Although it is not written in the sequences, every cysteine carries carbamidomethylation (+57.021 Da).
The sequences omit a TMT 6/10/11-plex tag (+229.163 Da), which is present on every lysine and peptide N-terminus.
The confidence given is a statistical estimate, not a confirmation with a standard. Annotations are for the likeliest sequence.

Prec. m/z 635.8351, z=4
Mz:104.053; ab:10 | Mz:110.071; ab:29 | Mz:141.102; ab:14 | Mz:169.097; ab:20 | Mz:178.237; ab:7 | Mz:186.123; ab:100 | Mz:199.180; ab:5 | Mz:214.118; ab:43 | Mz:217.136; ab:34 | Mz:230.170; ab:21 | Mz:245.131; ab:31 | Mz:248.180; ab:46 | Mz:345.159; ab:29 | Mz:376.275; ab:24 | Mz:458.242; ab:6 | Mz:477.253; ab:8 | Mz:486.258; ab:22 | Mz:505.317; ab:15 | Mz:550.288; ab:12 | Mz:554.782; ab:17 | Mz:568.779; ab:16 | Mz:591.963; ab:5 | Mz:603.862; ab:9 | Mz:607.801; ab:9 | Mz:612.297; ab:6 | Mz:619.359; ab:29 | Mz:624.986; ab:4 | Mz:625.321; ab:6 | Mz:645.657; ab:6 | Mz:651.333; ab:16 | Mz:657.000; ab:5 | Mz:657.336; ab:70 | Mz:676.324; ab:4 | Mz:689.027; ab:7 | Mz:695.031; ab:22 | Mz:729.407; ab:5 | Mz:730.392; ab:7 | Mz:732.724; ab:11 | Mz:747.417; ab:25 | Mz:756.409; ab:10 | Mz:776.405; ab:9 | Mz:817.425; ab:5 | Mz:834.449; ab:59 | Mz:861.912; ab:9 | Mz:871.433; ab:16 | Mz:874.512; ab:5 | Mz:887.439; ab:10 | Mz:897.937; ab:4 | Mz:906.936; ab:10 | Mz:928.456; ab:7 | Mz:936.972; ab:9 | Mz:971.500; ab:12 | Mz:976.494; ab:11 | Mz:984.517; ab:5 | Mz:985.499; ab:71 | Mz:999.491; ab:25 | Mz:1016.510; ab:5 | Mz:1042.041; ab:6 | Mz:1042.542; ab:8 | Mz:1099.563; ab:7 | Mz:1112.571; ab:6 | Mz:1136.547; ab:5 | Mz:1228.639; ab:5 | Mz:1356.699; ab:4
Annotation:
104.053,M immonium
110.071,H immonium
230.170,cleaved tag
376.275,y1
477.253,y6-H2O++
486.258,y6++
505.317,y2
550.288,y8++
607.801,y9++
619.359,y3
729.407,y4-H2O
730.392,y4-NH3
747.417,y4
817.425,y5-NH3
834.449,y5
861.912,y15-H2O++
971.500,y6
1042.542,y7
1099.563,y8
Matches:
1. NVMLLPVGSADDGAHSQNEK: good
PTMs: only the fixed ones
Calculated mass: 2539.3106 Da
Precursor error: +0.3 ppm
Matched intensity: 29%
Bonds covered: 9 of 19
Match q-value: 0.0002
Source protein: Cytosolic non-specific dipeptidase (CNDP2, A0ABI7X4T6)
Position in protein: 431-450
Taxon: Felis catus
Precursor neutral mass: 2539.311 Da
Residues whose order the peaks leave open: N1-D11

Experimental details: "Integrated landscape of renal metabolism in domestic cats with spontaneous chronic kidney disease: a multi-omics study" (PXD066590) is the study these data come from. Sample: Felis catus. The protease used was trypsin. Acquisition instrument: Orbitrap Fusion Lumos.